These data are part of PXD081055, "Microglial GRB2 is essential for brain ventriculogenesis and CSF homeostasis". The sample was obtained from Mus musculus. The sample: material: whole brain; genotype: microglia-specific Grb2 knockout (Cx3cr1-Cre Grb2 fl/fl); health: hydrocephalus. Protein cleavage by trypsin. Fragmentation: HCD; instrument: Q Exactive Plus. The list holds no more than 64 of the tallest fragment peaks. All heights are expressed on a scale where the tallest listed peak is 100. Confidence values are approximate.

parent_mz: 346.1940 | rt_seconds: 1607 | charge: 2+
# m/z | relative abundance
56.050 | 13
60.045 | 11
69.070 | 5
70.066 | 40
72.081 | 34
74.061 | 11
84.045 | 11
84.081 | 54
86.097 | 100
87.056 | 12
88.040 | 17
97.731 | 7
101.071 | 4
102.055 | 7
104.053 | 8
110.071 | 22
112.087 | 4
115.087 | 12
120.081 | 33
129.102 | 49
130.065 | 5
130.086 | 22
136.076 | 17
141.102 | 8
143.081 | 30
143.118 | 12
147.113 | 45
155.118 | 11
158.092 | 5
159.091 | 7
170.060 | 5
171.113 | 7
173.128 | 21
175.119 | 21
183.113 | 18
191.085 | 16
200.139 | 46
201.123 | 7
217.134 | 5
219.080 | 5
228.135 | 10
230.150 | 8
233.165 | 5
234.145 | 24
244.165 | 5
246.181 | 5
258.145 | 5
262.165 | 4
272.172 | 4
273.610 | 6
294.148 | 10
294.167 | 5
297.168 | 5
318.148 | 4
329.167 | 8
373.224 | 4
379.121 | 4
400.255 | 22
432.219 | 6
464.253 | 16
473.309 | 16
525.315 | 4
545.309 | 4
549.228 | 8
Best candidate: SMAGVVK (65%)
Measured neutral mass: 690.373 Da
Interpreted peaks:
147.11,y1
246.18,y2
473.31,y5
219.08,b2
129.10,y1-H2O
130.09,y1-NH3
294.17,y6-NH3 2+
60.05,a1
191.09,a2
72.08,V immonium
84.08,K-NH3 immonium
104.05,M immonium